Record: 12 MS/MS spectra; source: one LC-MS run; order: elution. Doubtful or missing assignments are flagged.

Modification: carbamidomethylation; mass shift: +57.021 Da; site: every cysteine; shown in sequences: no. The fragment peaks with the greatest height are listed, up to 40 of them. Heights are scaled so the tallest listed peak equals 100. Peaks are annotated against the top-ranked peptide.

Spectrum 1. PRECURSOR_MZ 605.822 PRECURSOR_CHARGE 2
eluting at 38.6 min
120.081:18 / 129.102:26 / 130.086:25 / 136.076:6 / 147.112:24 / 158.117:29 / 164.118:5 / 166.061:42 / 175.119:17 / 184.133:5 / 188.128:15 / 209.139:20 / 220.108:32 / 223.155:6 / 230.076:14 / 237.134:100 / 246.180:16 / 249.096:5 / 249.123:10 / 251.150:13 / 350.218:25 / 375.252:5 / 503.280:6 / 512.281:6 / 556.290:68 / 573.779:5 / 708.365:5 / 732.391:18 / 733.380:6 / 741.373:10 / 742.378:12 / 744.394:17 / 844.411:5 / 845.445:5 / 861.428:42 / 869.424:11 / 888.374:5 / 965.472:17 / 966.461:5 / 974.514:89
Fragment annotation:
mz,ion
147.112,y_1
246.180,y_2
503.280,y_4
861.428,y_7
974.514,y_8
556.290,y_9++
237.134,b_2
350.218,b_3
708.365,b_6
965.472,b_8
129.102,y_1-H2O
130.086,y_1-NH3
844.411,y_7-NH3
209.139,a_2
223.155,int. HL-CO
251.150,int. HL
Rank 1: VHLQTQ[+0.9840]QEVK
Probability: 55%
Other possibilities: VHLQ[+0.9840]TQQEVK - 45%
The peaks do not settle the modification site.

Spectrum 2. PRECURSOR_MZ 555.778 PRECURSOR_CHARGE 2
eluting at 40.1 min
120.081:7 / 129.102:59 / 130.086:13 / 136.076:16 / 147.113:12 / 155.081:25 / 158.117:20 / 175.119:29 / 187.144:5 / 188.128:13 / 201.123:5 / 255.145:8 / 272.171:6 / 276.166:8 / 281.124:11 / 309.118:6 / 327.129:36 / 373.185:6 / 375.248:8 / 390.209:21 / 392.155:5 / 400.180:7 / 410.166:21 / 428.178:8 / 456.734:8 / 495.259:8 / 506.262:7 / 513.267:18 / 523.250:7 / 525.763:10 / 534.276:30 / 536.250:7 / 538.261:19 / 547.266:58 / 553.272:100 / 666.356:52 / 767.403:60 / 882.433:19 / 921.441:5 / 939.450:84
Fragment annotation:
mz,ion
175.119,y_1
276.166,y_2
390.209,y_3
553.272,y_4
666.356,y_5
767.403,y_6
882.433,y_7
939.450,y_8
373.185,y_3-NH3
536.250,y_4-NH3
921.441,y_8-H2O
327.129,b_3-NH3
428.178,b_4-NH3
547.266,precursor-NH3++
136.076,immonium Y
Rank 1: [+43.0058]-KGDTIYNTR
Probability: 99%

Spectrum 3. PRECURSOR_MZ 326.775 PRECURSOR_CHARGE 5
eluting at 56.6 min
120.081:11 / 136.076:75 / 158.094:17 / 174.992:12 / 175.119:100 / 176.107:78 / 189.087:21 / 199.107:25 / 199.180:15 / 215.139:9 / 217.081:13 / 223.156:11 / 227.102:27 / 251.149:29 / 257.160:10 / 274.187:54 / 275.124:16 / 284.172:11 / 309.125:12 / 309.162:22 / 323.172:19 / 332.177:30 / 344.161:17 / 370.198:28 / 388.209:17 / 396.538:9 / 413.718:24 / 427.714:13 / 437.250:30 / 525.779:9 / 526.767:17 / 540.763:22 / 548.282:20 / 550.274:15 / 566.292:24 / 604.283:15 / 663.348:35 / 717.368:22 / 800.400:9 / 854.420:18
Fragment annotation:
mz,ion
175.119,y_1
274.187,y_2
437.250,y_3
566.292,y_4
663.348,y_5
332.177,y_5++
800.400,y_6
525.779,y_8++
396.538,y_9+++
717.368,b_6
323.172,b_8+++
158.094,y_1-NH3
257.160,y_2-NH3
548.282,y_4-H2O
189.087,int. SE-CO
199.107,int. PE-CO
217.081,int. SE
223.156,int. IH-CO
227.102,int. PE
251.149,int. IH
275.124,int. HH
388.209,int. IHH
136.076,immonium Y
Rank 1: LSEIHHLHPEYVR
Probability: 99%

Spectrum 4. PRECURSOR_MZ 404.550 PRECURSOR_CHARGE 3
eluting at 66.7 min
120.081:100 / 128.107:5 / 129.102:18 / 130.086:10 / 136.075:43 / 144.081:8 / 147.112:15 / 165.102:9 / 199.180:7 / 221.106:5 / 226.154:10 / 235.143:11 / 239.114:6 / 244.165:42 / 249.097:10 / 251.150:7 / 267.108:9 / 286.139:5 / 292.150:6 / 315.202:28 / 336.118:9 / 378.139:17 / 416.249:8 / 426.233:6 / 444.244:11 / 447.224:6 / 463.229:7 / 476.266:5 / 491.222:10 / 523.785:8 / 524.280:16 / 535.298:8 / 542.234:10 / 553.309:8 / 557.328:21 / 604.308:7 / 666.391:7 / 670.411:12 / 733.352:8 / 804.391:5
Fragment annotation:
mz,ion
147.112,y_1
244.165,y_2
315.202,y_3
444.244,y_4
557.328,y_5
670.411,y_6
542.234,b_4
129.102,y_1-H2O
130.086,y_1-NH3
226.154,y_2-H2O
426.233,y_4-H2O
523.785,y_9-H2O++
524.280,y_9-NH3++
239.114,int. EH-CO
249.097,int. EH-H2O
251.150,int. HI
267.108,int. EH
120.081,immonium F
Rank 1: FQEHIIQ[+0.9840]APK
Probability: 99%

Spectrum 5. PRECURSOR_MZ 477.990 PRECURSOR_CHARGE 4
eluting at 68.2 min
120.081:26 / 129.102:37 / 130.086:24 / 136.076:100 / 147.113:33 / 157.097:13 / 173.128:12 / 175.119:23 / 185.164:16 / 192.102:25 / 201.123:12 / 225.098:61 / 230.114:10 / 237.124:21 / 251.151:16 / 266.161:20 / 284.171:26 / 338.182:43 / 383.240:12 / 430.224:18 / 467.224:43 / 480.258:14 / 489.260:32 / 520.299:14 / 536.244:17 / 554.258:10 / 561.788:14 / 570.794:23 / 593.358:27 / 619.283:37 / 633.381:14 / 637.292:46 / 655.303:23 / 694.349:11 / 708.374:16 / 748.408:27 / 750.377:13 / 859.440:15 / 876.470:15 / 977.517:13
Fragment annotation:
mz,ion
147.113,y_1
284.171,y_2
383.240,y_3
520.299,y_4
633.381,y_5
748.408,y_6
876.470,y_7
977.517,y_8
489.260,y_8++
570.794,y_9++
225.098,b_2
338.182,b_3
467.224,b_4
554.258,b_5
655.303,b_6
129.102,y_1-H2O
130.086,y_1-NH3
266.161,y_2-H2O
859.440,y_7-NH3
430.224,y_7-NH3++
480.258,y_8-H2O++
561.788,y_9-H2O++
536.244,b_5-H2O
637.292,b_6-H2O
750.377,b_7-H2O
230.114,int. TQ
251.151,int. HL
136.076,immonium Y
Rank 1: SHLESTIYTQDLHVHK via the M+1 peak
Probability: 90%

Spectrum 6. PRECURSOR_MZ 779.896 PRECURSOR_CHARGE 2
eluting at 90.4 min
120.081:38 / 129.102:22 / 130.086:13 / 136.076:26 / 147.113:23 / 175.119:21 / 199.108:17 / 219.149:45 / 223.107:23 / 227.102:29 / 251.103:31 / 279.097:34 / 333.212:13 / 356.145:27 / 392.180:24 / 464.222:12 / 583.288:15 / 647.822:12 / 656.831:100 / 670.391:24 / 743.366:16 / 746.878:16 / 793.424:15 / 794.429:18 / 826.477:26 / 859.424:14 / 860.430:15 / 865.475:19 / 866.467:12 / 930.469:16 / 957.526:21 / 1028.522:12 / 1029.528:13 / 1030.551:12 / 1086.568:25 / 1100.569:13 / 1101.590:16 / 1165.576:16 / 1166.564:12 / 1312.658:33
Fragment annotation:
mz,ion
147.113,y_1
333.212,y_3
670.391,y_6
826.477,y_8
957.526,y_9
1086.568,y_10
1312.658,y_12
656.831,y_12++
129.102,y_1-H2O
130.086,y_1-NH3
647.822,y_12-H2O++
219.149,a_2
199.108,int. PQ[+0.9840]-CO
227.102,int. PQ[+0.9840]
356.145,int. PQ[+0.9840]E
120.081,immonium F
Rank 1: FVPQ[+0.9840]EMGVHTVSVK
Probability: 99%

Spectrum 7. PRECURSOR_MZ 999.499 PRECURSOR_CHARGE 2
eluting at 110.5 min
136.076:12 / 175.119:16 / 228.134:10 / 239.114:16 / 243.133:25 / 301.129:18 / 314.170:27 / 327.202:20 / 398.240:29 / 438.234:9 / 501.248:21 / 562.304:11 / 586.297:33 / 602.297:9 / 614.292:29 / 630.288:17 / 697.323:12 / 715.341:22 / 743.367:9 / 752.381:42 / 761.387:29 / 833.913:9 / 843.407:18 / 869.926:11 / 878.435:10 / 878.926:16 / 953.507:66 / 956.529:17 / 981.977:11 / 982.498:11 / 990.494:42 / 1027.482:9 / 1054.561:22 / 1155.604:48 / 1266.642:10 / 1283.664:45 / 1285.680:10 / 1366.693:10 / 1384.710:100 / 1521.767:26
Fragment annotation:
mz,ion
175.119,y_1
501.248,y_3
630.288,y_4
743.367,y_5
953.507,y_7
1054.561,y_8
1155.604,y_9
1283.664,y_10
1384.710,y_11
1521.767,y_12
761.387,y_12++
878.435,y_14++
243.133,b_2
314.170,b_3
614.292,b_5
715.341,b_6
843.407,b_7
1266.642,y_10-NH3
1366.693,y_11-H2O
752.381,y_12-H2O++
833.913,y_13-H2O++
869.926,y_14-NH3++
697.323,b_6-H2O
1027.482,b_9-H2O
586.297,a_5
990.494,precursor-H2O++
239.114,int. HT
301.129,int. YH
136.076,immonium Y
Rank 1: LQ[+0.9840]AYHTQTTPLIEYYR
Probability: 99%

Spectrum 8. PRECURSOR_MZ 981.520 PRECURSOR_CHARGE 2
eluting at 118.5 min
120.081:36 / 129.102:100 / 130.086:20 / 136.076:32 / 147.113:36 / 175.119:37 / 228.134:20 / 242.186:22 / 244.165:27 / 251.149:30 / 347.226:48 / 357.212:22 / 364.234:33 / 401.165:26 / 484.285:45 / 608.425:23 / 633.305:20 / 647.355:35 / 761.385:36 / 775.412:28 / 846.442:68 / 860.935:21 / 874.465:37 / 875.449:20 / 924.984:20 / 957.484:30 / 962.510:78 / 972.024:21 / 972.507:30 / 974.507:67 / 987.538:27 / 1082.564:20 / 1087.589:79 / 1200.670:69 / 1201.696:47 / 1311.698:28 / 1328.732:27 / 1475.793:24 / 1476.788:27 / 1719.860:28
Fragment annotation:
mz,ion
147.113,y_1
347.226,y_3
484.285,y_4
647.355,y_5
775.412,y_6
846.442,y_7
974.507,y_8
1087.589,y_9
1200.670,y_10
1328.732,y_11
1475.793,y_12
1719.860,y_14
242.186,b_2
357.212,b_3
761.385,b_6
874.465,b_7
987.538,b_8
129.102,y_1-H2O
130.086,y_1-NH3
957.484,y_8-NH3
1311.698,y_11-NH3
972.024,precursor-H2O++
972.507,precursor-NH3++
120.081,immonium F
136.076,immonium Y
1476.788,y_12 iso1
Rank 1: IKDEFQLLQAQYHSLK via the M+1 peak
Probability: 90%

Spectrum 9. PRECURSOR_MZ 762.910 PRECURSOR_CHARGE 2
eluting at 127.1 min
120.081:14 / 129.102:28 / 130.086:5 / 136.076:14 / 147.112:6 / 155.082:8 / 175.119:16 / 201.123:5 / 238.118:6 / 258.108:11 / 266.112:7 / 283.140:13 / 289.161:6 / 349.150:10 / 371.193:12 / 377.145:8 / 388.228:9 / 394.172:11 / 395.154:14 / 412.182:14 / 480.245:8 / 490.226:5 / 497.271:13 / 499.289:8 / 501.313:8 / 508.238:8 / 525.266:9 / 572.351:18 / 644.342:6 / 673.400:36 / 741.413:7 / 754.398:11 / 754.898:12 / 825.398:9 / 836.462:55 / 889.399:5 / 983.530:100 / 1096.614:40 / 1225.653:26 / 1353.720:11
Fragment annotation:
mz,ion
175.119,y_1
289.161,y_2
388.228,y_3
501.313,y_4
572.351,y_5
673.400,y_6
836.462,y_7
983.530,y_8
1096.614,y_9
1225.653,y_10
1353.720,y_11
283.140,b_2-NH3
412.182,b_3-NH3
525.266,b_4-NH3
754.398,precursor-NH3++
258.108,int. QE
371.193,int. QEI
120.081,immonium F
136.076,immonium Y
754.898,precursor-NH3++ iso1
Rank 1: [+43.0058]-KQEIFYTAIVNR
Probability: 99%

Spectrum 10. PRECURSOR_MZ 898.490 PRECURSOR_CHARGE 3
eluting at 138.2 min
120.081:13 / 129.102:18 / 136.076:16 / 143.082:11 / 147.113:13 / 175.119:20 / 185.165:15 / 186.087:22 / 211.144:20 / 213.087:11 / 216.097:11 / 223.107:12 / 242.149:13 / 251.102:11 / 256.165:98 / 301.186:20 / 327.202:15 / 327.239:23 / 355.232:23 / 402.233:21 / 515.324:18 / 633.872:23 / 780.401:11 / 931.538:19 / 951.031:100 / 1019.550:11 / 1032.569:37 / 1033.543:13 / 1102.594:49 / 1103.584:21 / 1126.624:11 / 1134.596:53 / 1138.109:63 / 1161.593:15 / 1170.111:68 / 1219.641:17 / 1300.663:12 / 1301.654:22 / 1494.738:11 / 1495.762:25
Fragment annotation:
mz,ion
147.113,y_1
301.186,y_3
402.233,y_4
515.324,y_5
951.031,y_17++
1032.569,y_18++
1134.596,y_20++
1170.111,y_21++
1219.641,y_22++
143.082,b_2
256.165,b_3
355.232,b_4
129.102,y_1-H2O
1102.594,y_20-CH4SO++
1161.593,y_21-NH3++
1138.109,b_21-NH3++
327.239,a_4
327.202,int. NLV
136.076,immonium Y
Rank 1: AALVAGM[+15.9949]YPNLVHVDRENLVLTGPK
Probability: 90%

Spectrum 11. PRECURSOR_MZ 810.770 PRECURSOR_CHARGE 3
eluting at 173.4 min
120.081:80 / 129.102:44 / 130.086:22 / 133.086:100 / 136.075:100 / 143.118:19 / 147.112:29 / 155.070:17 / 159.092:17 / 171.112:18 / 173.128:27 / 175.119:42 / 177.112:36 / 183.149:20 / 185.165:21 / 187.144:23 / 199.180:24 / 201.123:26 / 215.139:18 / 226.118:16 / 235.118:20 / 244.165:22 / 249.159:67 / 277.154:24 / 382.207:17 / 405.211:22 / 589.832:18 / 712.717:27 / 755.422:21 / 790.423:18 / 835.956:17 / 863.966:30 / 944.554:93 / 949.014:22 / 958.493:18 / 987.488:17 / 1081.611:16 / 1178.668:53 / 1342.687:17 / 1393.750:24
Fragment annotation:
mz,ion
175.119,y_1
944.554,y_8
1081.611,y_9
1178.668,y_10
589.832,y_10++
1393.750,y_12
790.423,y_14++
863.966,y_15++
949.014,y_17++
277.154,b_2
405.211,b_3
249.159,a_2
143.118,int. GI-CO
171.112,int. GI
173.128,int. VT-CO
201.123,int. VT
235.118,int. PH
120.081,immonium F
136.075,immonium Y
Rank 1: YIQQGIFSVTNPHPEIFLVAR via the M+1 peak
Probability: 90%

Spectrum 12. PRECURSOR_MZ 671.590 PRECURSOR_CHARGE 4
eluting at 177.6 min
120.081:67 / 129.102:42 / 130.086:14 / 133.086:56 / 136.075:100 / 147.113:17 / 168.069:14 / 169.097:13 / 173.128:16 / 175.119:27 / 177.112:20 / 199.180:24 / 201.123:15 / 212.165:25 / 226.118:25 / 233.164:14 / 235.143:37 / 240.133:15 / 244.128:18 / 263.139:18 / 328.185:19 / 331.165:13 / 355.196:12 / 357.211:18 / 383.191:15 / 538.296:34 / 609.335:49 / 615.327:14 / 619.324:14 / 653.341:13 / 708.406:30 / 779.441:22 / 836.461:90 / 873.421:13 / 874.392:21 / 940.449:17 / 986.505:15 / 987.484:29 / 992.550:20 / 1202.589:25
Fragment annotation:
mz,ion
175.119,y_1
538.296,y_4
609.335,y_5
708.406,y_6
779.441,y_7
836.461,y_8
992.550,y_10
263.139,b_2
1202.589,b_11
235.143,a_2
169.097,int. AP
173.128,int. SL-CO
201.123,int. SL
240.133,int. APA
653.341,int. PYHALA
136.075,immonium Y
Rank 1: VYTADPYHALAPAASYGVGAVASLYR
Probability: 90%

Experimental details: The sample was obtained from Homo sapiens. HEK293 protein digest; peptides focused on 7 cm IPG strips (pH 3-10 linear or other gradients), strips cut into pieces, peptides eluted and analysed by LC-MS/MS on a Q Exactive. Conditions of this sample: run type: fraction series; strain: HEK293; material: cells; dose: 250 µg peptide; fraction: 06. Proteins were digested with trypsin. Fragmented by HCD.